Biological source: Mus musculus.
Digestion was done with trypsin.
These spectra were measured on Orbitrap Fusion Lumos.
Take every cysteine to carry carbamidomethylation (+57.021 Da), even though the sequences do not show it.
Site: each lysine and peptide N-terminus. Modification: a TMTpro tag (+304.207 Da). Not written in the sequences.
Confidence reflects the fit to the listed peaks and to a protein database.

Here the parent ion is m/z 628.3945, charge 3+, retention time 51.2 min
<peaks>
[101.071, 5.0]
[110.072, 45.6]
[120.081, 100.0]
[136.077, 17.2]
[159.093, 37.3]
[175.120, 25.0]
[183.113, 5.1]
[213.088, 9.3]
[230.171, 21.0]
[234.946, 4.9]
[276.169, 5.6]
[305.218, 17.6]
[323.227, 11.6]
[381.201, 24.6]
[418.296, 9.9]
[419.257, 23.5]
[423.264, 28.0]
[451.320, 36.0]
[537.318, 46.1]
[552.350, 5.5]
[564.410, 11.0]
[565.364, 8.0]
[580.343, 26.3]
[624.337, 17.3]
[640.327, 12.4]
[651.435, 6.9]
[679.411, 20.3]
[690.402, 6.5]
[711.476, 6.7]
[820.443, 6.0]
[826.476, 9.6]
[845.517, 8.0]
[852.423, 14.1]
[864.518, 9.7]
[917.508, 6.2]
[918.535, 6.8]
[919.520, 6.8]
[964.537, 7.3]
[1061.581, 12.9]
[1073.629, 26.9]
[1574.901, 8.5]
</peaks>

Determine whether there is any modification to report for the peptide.
No, nothing to report.

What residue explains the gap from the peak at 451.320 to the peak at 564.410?
For a gap of 113.090, the match is leucine or isoleucine (L/I), with residue mass 113.084.

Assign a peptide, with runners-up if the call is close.
RGVIDLDVFLK
Probability correct: 99%

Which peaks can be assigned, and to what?
imm F at 120.08; b5^2 at 423.26; y1 at 451.32; b7^2 at 537.32; y2 at 564.41; y3 at 711.48; b5 at 845.52; b7 at 1073.63

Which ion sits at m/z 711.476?
The signal at m/z 711.476 corresponds to y3, namely the last 3 residues (FLK), charge 1+.

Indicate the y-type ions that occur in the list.
y1, y2 and y3.